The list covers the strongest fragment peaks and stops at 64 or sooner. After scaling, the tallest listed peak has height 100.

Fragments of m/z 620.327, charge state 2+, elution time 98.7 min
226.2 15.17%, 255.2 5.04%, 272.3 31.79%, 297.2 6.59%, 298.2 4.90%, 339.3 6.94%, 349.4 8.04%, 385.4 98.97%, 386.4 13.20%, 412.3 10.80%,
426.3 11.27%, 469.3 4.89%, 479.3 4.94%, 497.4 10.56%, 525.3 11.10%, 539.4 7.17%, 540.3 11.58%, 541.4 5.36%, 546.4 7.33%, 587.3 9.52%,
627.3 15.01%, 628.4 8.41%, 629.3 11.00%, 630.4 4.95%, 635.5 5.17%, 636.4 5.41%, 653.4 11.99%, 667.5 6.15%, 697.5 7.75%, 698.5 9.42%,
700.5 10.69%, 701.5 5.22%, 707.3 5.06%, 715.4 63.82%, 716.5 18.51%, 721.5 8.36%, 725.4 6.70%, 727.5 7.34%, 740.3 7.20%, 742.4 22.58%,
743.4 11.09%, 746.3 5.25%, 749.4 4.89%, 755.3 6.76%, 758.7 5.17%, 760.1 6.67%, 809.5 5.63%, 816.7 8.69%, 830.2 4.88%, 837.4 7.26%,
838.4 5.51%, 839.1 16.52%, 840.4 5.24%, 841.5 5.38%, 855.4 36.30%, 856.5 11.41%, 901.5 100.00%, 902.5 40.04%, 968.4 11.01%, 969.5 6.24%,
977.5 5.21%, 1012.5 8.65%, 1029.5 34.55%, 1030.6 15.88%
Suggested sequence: LPQWQSDIPR (secure)
Modified residues: none; Theoretical neutral mass: 1238.6408 Da; Cleavages seen: 7 of 9; Protein: Alpha-2-macroglobulin (B9G79_16840, A0A1Z3NCB9)
Peak assignments:
255.2  y2-NH3
272.3  y2
339.3  b3
349.4  y6-H2O++
385.4  y3
386.4  y3 iso1
497.4  a4
525.3  b4
587.3  y5
635.5  b5-H2O
636.4  b5-NH3
653.4  b5
697.5  y6-H2O
698.5  y6-NH3
715.4  y6
716.5  y6 iso1
740.3  b6
837.4  b7-H2O
855.4  b7
856.5  b7 iso1
901.5  y7
902.5  y7 iso1
968.4  b8
969.5  b8 iso1
1012.5  y8-NH3
1029.5  y8
1030.6  y8 iso1

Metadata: The sample: organism: Bdellovibrio bacteriovorus; material: cells; extract: sucrose gradient top fraction (soluble cytosolic proteins); method: LTQ Orbitrap Velos, CID, 120 min stepped gradient. Protease: trypsin. Method used for fragmentation: CID. Fragment masses are of low resolution, good to about 0.5 m/z.